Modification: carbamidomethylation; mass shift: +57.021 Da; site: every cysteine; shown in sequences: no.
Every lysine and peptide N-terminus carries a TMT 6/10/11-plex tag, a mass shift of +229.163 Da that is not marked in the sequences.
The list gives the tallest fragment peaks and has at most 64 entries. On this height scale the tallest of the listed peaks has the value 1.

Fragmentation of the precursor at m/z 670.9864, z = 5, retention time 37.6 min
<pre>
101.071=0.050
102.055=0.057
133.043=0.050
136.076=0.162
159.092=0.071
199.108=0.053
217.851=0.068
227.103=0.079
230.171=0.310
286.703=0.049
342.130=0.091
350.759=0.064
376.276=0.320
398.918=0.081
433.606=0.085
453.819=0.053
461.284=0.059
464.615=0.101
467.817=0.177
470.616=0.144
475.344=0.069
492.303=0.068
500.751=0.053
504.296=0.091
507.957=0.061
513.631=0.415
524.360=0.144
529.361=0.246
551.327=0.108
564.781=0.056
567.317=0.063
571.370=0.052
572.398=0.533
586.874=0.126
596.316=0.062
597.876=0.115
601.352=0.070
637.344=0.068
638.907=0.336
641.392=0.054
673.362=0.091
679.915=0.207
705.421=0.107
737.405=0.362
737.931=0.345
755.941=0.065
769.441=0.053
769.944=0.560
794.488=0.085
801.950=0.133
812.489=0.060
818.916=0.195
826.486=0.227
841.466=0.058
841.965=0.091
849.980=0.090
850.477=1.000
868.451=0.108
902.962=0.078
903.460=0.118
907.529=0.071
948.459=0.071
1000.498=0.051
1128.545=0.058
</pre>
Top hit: IKPHLM(+15.99)SQELPEDWDKQPVK
Assignment confidence: 99%
Next best: none found
PTMs: oxidation on M6 | Theoretical neutral mass: 3349.8880 Da | Protein match: Protein disulfide-isomerase (P4hb, P04785) | Species: Rattus norvegicus | Neutral mass: 3349.896 Da
Peak assignments: 850.48: y10++, 769.94: b9++, 572.40: y3, 513.63: b9+++, 376.28: y1, 230.17: intact tag, 529.36: y5++, 826.49: b10++, 679.92: y7++, 467.82: b4++, 470.62: b8+++, 524.36: b5++, 801.95: y9++, 586.87: y6++, 597.88: b6++, 551.33: b10+++, 705.42: b8++, 841.97: y10-NH3++, 342.13: int PED, 398.92: b6+++, 227.10: int PE, 159.09: Imm-W, 601.35: int DKQ, 475.34: y2, 350.76: b2++, 567.32: y10+++, 841.47: y10-H2O++, 102.06: Imm-E, 641.39: b7++, 199.11: int PE-CO, 1000.50: int PEDWDK, 101.07: Imm-Q, 286.70: y3++

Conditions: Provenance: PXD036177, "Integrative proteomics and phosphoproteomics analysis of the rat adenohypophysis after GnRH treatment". The sample comes from Rattus norvegicus. Digest: trypsin. Run on Q Exactive HF, fragmented with HCD.